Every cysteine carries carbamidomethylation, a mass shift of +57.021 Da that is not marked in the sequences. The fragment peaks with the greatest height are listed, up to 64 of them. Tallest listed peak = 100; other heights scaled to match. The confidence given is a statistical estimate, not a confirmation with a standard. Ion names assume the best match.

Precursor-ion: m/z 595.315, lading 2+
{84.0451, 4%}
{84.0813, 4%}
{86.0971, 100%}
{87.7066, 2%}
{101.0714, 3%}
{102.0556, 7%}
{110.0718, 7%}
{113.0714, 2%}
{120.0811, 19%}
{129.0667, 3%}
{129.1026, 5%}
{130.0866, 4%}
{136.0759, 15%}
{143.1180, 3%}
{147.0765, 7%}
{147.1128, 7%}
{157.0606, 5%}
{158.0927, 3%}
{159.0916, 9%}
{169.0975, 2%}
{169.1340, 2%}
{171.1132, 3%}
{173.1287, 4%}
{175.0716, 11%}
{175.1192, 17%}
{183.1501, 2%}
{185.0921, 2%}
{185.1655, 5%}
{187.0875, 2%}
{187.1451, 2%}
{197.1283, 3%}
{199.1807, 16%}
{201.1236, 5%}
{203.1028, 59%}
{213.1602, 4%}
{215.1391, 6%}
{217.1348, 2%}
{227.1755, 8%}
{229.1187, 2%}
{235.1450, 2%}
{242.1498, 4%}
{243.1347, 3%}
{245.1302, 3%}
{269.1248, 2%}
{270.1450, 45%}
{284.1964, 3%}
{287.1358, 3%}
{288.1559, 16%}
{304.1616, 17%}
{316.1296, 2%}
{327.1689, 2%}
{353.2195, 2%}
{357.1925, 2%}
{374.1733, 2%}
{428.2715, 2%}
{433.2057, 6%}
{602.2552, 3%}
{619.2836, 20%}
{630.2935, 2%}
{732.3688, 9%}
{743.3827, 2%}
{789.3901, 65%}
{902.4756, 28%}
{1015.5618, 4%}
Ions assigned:
m/z 84.0451: immonium E-H2O
m/z 86.0971: immonium L/I
m/z 102.0556: immonium E
m/z 143.1180: int LG-CO
m/z 147.0765: a2
m/z 157.0606: b2-H2O
m/z 158.0927: y1-NH3
m/z 159.0916: immonium W
m/z 171.1132: int LG
m/z 173.1287: int SL-CO
m/z 175.0716: b2
m/z 175.1192: y1
m/z 199.1807: int LL-CO
m/z 201.1236: int SL
m/z 227.1755: int LL
m/z 270.1450: b3-H2O
m/z 284.1964: int LLG
m/z 287.1358: y2-NH3
m/z 288.1559: b3
m/z 304.1616: y2
m/z 316.1296: int WE
m/z 357.1925: int GLW
m/z 433.2057: y3
m/z 602.2552: y4-NH3
m/z 619.2836: y4
m/z 732.3688: y5
m/z 789.3901: y6
m/z 902.4756: y7
m/z 1015.5618: y8
Suggested sequence: SSLLGLWEER (secure)
Modifications: none | Molecular formula: C53H84N14O17 | Monoisotopic mass: 1188.6139 Da | Cleavages seen: 8 of 9 | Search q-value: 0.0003 | Protein match: Spectrin alpha chain (spc-1, Q21408) | Position in protein: 467-476 | Species: Caenorhabditis elegans | Observed mass: 1188.615 Da

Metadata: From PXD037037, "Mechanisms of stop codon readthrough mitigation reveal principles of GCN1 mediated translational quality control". Species listed for the study: Caenorhabditis elegans and Homo sapiens. Proteolysis: trypsin. Fragment spectra were generated by HCD and measured on Q Exactive HF.